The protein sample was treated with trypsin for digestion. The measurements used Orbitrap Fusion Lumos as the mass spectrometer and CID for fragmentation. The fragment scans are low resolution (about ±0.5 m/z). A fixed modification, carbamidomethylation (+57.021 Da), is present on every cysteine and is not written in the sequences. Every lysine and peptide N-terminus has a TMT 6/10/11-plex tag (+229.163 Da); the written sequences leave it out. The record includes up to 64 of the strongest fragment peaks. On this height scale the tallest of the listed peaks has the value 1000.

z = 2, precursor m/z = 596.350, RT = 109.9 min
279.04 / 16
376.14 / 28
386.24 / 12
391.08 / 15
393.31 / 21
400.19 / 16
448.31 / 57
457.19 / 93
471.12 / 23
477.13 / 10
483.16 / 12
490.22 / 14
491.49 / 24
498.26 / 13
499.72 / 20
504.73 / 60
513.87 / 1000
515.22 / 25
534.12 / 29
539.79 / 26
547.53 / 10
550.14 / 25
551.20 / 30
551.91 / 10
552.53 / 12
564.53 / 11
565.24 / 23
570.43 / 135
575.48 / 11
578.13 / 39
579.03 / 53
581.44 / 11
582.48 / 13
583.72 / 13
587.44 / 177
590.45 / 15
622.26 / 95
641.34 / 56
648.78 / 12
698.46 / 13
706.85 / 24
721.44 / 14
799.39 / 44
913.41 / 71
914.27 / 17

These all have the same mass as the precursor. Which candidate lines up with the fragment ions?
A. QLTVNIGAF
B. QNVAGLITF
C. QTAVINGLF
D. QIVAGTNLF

QIVAGTNLF, candidate D. The b and y ions that match come to 2 for A, 1 for B, 2 for C and 11 for D.

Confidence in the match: near certain, 99%
Identified fragments: {"y3-17": 376.14, "y3": 393.31, "b2": 471.12, "y5-17": 534.12, "y5": 551.20, "b3": 570.43, "prec-18(2+)": 587.44, "y6": 622.26, "b4": 641.34, "b6": 799.39, "b7": 913.41, "b7 isotope": 914.27}